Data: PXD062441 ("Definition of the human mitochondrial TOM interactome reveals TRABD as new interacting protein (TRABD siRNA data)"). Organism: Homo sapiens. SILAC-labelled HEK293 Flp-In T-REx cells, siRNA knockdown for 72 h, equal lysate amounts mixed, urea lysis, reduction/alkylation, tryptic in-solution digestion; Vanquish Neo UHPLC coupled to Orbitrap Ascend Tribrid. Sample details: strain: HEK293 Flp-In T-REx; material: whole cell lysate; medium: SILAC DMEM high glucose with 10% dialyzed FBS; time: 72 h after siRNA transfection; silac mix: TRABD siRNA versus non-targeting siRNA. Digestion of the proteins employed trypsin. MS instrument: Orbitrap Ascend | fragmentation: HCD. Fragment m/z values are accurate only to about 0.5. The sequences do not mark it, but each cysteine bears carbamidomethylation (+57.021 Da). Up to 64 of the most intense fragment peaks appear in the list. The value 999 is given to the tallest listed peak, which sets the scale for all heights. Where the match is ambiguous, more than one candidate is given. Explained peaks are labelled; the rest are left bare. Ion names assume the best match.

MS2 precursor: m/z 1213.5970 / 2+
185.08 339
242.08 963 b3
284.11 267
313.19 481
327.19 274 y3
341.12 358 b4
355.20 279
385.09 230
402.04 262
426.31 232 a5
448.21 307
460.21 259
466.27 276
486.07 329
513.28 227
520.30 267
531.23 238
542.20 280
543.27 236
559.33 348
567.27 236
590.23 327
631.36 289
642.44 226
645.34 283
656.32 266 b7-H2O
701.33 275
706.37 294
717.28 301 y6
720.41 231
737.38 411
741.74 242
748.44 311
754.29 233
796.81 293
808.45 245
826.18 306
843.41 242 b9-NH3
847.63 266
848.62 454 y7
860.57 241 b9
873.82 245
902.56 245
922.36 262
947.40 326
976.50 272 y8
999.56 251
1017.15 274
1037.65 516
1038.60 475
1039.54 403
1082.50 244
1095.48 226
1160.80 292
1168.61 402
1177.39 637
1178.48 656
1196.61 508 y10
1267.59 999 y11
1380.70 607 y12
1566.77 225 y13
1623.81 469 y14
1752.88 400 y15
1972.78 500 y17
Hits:
1. GALVLGYEGWLAGYQMNFETAK[Label:13C(6)15N(2)] 99%
PTMs: a heavy SILAC label on K22 | Calculated mass: 2425.1868 Da | Error: -3.0 ppm | Cleavages seen: 13 of 21 | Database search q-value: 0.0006 | From protein: Non-selective voltage-gated ion channel VDAC1 (VDAC1, P21796) | Residues: 140-161 | Protein's organism: Homo sapiens | Observed mass: 2425.179 Da